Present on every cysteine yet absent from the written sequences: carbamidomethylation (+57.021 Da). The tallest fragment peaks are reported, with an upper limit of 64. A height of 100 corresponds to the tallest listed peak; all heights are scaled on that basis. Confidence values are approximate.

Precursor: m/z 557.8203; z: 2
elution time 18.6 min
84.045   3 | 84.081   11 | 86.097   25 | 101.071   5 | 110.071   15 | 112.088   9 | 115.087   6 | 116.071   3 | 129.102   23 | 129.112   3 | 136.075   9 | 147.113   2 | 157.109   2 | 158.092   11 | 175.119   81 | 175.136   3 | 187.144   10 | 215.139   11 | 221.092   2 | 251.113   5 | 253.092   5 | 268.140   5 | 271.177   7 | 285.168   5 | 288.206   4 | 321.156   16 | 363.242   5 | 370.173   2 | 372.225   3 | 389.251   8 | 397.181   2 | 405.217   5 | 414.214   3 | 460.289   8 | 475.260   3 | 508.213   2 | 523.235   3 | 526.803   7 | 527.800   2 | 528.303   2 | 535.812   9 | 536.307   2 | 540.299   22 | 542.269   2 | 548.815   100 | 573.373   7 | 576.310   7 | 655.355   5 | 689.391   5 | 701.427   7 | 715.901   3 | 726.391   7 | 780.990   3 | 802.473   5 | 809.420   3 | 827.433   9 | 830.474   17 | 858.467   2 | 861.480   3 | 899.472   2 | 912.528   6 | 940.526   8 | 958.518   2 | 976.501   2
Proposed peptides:
  QREQLATLR | 99%
Elemental formula: C46H83N17O15
Precursor mass error: +0.5 ppm
Share of listed intensity explained: 66%
Protein: Non-homologous end joining protein Ku (ku, Q0RCZ8)
Location: 144-152
Taxon: Frankia alni
Order not fixed by the main ion series: Q1-R2
Fragment assignments: 175.119 [y1], 288.206 [y2], 389.251 [y3], 460.289 [y4], 573.373 [y5], 701.427 [y6], 830.474 [y7], 285.168 [b2], 414.214 [b3], 542.269 [b4], 655.355 [b5], 726.391 [b6], 827.433 [b7], 940.526 [b8], 157.109 [y1-H2O], 158.092 [y1-NH3], 271.177 [y2-NH3], 372.225 [y3-NH3], 268.140 [b2-NH3], 397.181 [b3-NH3], 405.217 [b7-H2O(2+)], 101.071 [a1], 912.528 [a8], 548.815 [precursor-H2O(2+)], 187.144 [int(TL-CO)], 215.139 [int(TL)], 84.045 [E-H2O immonium], 86.097 [L/I immonium], 112.088 [R-NH3 immonium], 129.112 [R immonium]

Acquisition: Organism: Frankia alni ACN14a. Sample conditions: strain: ACN14a. The digest was prepared with trypsin. The data come from Q Exactive.